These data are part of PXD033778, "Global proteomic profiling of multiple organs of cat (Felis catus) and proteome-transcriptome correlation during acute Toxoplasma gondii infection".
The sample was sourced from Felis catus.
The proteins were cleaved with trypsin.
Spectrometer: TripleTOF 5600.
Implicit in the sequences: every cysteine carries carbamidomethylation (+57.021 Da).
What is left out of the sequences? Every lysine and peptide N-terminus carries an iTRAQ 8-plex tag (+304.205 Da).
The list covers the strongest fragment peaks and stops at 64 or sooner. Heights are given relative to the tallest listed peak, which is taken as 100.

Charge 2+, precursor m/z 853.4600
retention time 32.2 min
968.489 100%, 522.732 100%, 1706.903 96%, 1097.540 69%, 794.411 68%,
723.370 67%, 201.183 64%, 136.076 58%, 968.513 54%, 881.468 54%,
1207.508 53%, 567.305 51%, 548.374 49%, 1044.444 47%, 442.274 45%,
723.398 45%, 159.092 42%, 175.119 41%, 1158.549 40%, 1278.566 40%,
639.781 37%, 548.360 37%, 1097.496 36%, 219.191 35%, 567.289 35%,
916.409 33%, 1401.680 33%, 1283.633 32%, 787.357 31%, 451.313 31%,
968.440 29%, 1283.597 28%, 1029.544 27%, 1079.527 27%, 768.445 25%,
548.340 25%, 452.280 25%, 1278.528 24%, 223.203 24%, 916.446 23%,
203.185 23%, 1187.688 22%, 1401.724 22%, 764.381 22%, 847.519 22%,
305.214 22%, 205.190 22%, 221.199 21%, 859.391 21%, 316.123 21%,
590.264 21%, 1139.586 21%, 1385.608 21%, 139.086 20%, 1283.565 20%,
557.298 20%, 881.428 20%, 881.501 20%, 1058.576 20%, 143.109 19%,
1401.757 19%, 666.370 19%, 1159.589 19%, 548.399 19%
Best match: FDYEGLEPK
ID confidence: 90%
PTMs: only the fixed ones
Formula: C65[13C]14H120N16[15N]2O23
Calculated monoisotopic mass: 1704.9184 Da
Intensity explained: 14%
Order not fixed by the main ion series: Y3-E4, L6-E7
Fragment ions: y1 = 451.313, y2 = 548.374, y5 = 847.519, b1 = 452.280, b2 = 567.305, b5 = 916.446, b7 = 1158.549, imm. Y = 136.076, tag ion = 305.214